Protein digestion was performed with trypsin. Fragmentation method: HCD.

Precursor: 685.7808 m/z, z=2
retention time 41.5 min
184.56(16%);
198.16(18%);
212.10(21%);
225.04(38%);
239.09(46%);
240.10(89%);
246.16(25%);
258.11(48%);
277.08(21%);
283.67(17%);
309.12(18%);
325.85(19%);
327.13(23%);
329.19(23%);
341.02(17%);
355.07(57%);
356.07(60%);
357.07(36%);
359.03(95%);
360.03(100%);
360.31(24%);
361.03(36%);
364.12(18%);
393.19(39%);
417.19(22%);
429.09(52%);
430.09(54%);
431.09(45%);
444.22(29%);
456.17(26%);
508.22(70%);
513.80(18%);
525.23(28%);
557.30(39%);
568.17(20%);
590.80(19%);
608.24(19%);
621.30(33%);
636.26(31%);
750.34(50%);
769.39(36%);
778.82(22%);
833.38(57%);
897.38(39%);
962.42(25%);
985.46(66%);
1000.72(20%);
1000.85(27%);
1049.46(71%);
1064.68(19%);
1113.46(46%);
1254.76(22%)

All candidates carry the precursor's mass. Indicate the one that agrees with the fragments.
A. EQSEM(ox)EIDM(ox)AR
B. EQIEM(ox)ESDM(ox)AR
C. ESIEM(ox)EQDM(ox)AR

The answer is A, EQSEM(ox)EIDM(ox)AR. b and y ions matched: 8 for A, 5 for B and 4 for C.

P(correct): 99%
Identified fragments: 240.10 [b2-H2O], 246.16 [y2], 258.11 [b2], 327.13 [b3-H2O], 329.19 [y3-CH4SO], 364.12 [int(SEM(ox))], 393.19 [y3], 444.22 [y4-CH4SO], 456.17 [b4-H2O], 508.22 [y4], 557.30 [y5-CH4SO], 621.30 [y5], 750.34 [y6], 833.38 [y7-CH4SO], 897.38 [y7], 962.42 [y8-CH4SO], 1049.46 [y9-CH4SO], 1113.46 [y9]